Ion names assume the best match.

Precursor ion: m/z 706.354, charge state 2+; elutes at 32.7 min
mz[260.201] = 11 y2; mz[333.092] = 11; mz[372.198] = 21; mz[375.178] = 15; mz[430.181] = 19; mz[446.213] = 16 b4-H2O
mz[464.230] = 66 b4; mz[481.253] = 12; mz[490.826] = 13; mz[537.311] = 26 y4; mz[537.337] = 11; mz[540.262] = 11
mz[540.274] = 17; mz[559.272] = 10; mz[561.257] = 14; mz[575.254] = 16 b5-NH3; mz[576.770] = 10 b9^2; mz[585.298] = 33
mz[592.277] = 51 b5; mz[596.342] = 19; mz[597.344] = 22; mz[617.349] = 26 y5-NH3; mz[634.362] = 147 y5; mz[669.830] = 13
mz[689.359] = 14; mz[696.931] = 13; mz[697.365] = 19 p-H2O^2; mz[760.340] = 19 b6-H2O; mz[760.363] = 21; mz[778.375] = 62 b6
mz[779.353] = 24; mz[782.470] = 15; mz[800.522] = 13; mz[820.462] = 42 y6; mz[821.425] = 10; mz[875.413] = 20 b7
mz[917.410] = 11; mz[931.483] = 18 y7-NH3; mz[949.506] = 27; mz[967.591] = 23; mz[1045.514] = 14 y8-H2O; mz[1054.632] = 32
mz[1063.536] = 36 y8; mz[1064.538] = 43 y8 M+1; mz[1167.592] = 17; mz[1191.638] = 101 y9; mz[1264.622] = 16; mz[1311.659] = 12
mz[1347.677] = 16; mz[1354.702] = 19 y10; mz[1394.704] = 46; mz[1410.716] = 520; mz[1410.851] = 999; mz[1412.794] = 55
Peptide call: GYKDQWPYNIK
Probability: 0.99
Modifications: none | Calculated monoisotopic mass: 1410.6932 Da | Matched intensity: 26% | Taxon: Arabidopsis thaliana | Precursor neutral mass: 1410.693 Da | Order not fixed by the main ion series: Y8-N9, I10-K11

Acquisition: Biological source: Arabidopsis thaliana. Experimental condition: material: seedlings; time: 10 days; extract: anti-GFP immunoprecipitation. enzyme=trypsin. Tandem mass spectra were obtained on timsTOF Pro by means of CID fragmentation.